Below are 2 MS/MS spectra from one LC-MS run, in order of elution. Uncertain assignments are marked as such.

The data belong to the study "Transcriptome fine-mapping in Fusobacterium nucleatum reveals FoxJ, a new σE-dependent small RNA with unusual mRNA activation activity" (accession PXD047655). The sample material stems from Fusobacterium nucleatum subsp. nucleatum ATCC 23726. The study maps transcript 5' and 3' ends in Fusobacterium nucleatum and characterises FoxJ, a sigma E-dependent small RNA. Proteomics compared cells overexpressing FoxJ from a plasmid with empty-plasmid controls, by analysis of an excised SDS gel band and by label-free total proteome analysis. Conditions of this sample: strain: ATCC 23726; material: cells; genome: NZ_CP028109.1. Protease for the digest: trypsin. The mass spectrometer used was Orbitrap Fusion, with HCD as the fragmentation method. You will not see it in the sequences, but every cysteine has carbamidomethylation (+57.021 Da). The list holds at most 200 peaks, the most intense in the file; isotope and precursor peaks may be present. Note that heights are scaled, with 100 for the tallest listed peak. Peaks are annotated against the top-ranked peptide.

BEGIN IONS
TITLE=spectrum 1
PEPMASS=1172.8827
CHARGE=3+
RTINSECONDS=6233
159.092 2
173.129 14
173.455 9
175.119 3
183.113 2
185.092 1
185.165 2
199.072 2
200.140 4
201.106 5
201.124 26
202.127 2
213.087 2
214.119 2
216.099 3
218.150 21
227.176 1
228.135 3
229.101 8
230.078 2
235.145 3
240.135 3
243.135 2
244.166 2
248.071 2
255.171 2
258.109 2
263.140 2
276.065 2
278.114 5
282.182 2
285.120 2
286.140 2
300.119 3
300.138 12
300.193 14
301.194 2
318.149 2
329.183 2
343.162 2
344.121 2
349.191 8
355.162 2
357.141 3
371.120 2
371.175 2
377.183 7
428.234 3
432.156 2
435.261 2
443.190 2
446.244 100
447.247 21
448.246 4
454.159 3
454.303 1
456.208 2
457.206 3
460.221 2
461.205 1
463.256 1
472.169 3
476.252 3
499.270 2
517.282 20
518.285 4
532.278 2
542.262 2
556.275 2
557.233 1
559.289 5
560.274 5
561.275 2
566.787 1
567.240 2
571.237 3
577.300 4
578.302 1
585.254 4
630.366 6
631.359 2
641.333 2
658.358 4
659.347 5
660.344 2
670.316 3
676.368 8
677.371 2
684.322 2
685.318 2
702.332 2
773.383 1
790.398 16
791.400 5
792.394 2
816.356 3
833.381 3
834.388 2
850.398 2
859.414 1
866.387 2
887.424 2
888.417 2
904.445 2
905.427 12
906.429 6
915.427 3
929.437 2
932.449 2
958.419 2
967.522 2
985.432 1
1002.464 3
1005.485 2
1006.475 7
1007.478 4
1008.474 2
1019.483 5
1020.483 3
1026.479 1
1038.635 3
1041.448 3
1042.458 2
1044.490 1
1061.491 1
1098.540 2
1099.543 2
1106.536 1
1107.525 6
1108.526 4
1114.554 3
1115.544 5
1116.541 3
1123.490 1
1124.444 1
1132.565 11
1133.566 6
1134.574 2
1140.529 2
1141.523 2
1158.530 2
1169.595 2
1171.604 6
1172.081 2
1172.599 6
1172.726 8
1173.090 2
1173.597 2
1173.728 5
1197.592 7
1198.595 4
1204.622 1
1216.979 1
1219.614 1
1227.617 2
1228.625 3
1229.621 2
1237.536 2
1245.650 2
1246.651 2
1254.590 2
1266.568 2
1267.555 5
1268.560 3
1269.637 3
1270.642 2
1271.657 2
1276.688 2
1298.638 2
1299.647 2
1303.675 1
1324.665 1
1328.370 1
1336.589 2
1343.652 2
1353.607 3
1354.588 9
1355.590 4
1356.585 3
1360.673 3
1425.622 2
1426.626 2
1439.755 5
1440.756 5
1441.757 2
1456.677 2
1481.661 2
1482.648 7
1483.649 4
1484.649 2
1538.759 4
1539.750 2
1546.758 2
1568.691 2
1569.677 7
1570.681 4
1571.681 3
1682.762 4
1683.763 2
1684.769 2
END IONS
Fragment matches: 218.150 is y2 +AK, 201.124 is b2 +TV, 300.193 is b3 +V, 463.256 is b4 +Y, 577.300 is b5 +N, 676.368 is b6 +V, 1019.483 is b9 +NDN, 200.140 is y2-H2O, 183.113 is b2-H2O, 282.182 is b3-H2O, 559.289 is b5-H2O, 560.274 is b5-NH3, 658.358 is b6-H2O, 659.347 is b6-NH3, 773.383 is b7-NH3, 887.424 is b8-H2O, 888.417 is b8-NH3, 1002.464 is b9-NH3, 173.129 is a2, 435.261 is a4, 216.099 is int SGA, 286.140 is int LDG, 329.183 is int ISGA, 344.121 is int NDN, 377.183 is int VYN, 443.190 is int NVND, 476.252 is int VVYN, 202.127 is b2 iso1, 301.194 is b3 iso1, 561.275 is b5-NH3 iso1, 578.302 is b5 iso1, 660.344 is b6-NH3 iso1, 677.371 is b6 iso1, 1020.483 is b9 iso1
Likeliest peptide: TVVYNVNDNVLDGSETVISGASCTTNCLAPM(+15.99)AK
Certainty: tentative, 60%
Close rivals: TVVYNVNDNLVDGSETVISGASCTTNCLAPM(+15.99)AK - doubtful, 30%

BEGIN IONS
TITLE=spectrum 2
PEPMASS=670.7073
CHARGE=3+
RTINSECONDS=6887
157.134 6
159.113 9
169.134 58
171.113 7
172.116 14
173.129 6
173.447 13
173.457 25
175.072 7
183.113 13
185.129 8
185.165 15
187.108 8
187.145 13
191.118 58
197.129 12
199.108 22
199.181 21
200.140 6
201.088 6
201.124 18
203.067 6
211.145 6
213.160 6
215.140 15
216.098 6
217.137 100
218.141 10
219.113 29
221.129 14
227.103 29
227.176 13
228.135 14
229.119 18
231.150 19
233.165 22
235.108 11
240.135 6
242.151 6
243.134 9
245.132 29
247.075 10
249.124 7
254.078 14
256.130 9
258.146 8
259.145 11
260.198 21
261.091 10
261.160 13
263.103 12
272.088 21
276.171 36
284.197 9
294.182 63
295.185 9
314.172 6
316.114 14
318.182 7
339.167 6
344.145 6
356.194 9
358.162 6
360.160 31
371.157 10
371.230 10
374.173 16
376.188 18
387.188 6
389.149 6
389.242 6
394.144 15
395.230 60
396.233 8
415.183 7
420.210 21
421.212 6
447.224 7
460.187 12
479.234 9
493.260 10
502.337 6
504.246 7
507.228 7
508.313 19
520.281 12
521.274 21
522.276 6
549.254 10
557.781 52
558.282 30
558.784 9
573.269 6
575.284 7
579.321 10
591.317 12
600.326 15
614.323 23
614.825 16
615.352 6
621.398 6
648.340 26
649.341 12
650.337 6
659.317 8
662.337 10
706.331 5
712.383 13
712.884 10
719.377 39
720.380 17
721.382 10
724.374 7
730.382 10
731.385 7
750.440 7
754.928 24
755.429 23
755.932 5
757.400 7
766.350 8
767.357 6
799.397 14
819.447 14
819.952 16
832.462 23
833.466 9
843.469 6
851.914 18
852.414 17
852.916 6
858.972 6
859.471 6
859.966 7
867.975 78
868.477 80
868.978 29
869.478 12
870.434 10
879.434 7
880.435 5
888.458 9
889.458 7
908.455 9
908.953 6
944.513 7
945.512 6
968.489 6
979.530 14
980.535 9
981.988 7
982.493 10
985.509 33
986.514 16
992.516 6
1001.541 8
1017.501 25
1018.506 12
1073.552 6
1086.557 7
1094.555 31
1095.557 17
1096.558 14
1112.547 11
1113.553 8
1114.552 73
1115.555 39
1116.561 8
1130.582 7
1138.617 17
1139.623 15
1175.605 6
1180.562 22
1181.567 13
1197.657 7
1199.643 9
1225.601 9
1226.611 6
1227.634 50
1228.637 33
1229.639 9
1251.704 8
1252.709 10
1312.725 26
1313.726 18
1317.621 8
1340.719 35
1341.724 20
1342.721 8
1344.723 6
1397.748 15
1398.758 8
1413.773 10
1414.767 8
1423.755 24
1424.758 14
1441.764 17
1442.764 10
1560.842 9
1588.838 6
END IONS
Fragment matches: 294.182 is y2 +FK, 395.230 is y3 +T, 508.313 is y4 +I, 621.398 is y5 +I, 750.440 is y6 +E, 754.928 is y12^2, 819.447 is y13^2 +E, 867.975 is y14^2 +P, 276.171 is b2 +FK, 858.972 is b14^2, 259.145 is b2-NH3, 356.194 is b3-NH3, 295.185 is y2 iso1, 396.233 is y3 iso1, 755.429 is y12^2 iso1, 755.932 is y12^2 iso2, 819.952 is y13^2 iso1, 859.471 is b14^2 iso1, 859.966 is b14^2 iso2, 868.477 is y14^2 iso1, 868.978 is y14^2 iso2, 869.478 is y14^2 iso3
Likeliest peptide: FKPEFLNRIDEIITFK
Certainty: fairly confident, 90%
Probably mixed in: IMDFLAGAMEIK, charge 2, m/z 669.84; its peaks: 245.132 is b2, 260.198 is y2, 360.160 is b3, 389.242 is y3, 507.228 is b4, 520.281 is y4, 591.317 is y5, 648.340 is y6, 719.377 is y7, 832.462 is y8, 979.530 is y9, 1094.555 is y10, 1225.601 is y11